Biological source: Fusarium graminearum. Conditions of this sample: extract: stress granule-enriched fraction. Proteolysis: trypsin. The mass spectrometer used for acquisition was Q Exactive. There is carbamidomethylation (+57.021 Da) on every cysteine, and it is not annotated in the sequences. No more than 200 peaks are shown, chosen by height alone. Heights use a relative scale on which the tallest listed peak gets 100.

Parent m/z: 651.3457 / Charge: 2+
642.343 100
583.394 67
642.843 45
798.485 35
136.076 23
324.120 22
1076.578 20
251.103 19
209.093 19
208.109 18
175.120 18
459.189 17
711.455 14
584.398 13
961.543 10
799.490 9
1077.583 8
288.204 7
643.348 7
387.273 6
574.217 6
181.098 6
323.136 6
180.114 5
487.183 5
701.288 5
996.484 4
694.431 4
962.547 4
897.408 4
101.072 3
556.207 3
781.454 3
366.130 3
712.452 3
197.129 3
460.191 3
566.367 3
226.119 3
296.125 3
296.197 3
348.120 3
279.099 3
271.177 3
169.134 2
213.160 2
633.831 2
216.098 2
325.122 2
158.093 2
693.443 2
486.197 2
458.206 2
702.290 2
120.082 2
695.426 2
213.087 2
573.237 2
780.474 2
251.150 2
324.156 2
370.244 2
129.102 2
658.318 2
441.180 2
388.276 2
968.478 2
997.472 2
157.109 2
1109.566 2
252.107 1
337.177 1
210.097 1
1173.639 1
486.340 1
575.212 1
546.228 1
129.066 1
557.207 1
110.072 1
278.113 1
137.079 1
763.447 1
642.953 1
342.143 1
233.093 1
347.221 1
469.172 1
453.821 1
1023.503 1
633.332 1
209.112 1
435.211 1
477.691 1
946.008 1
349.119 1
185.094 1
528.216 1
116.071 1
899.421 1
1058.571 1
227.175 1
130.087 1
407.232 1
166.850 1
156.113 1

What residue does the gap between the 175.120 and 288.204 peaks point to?
Difference 113.084, in line with leucine or isoleucine (L/I) (residue mass 113.084).

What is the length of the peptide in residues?
Length: 11 residues.

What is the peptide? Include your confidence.
QPDYSQPVVLR (99%)

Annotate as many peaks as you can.
| m/z | ion |
|---|---|
| 642.343 | precursor-H2O(2+) |
| 583.394 | y5 |
| 642.843 | precursor-H2O(2+) iso1 |
| 798.485 | y7 |
| 136.076 | immonium Y |
| 324.120 | b3-NH3 |
| 1076.578 | y9 |
| 251.103 | int YS |
| 209.093 | b2-NH3 |
| 208.109 | b2-H2O |
| 175.120 | y1 |
| 711.455 | y6 |
| 584.398 | y5 iso1 |
| 961.543 | y8 |
| 799.490 | y7 iso1 |
| 1077.583 | y9 iso1 |
| 288.204 | y2 |
| 643.348 | precursor-H2O(2+) iso2 |
| 387.273 | y3 |
| 574.217 | b5-NH3 |
| 323.136 | b3-H2O |
| 487.183 | b4-NH3 |
| 701.288 | b6-H2O |
| 996.484 | b9-H2O |
| 694.431 | y6-NH3 |
| 962.547 | y8 iso1 |
| 897.408 | b8-H2O |
| 101.072 | a1 |
| 781.454 | y7-NH3 |
| 366.130 | int DYS |
| 712.452 | y6 iso1 |
| 197.129 | int PV |
| 566.367 | y5-NH3 |
| 226.119 | b2 |
| 296.197 | int PVV |
| 348.120 | int DYS-H2O |
| 279.099 | int DY |
| 271.177 | y2-NH3 |
| 169.134 | int PV-CO |
| 213.160 | int VL |
| 216.098 | int SQ |
| 325.122 | b3-NH3 iso1 |
| 158.093 | y1-NH3 |
| 486.197 | b4-H2O |
| 702.290 | b6-H2O iso1 |
| 213.087 | int PD |
| 573.237 | b5-H2O |
| 780.474 | y7-H2O |
| 370.244 | y3-NH3 |
| 388.276 | y3 iso1 |
| 997.472 | b9-NH3 |
| 157.109 | y1-H2O |
| 1109.566 | b10-H2O |
| 252.107 | int YS iso1 |
| 210.097 | b2-NH3 iso1 |
| 1173.639 | y10 |
| 486.340 | y4 |
| 137.079 | immonium Y iso1 |
| 233.093 | int YS-H2O |
| 209.112 | b2-H2O iso1 |
| 185.094 | int PD-CO |
| 1058.571 | y9-H2O |

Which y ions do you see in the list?
y1, y2, y3, y4, y5, y6, y7, y8, y9 and y10.

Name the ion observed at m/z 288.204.
Ion y2 is the peak at m/z 288.204: the last 2 residues (LR), charge 1+.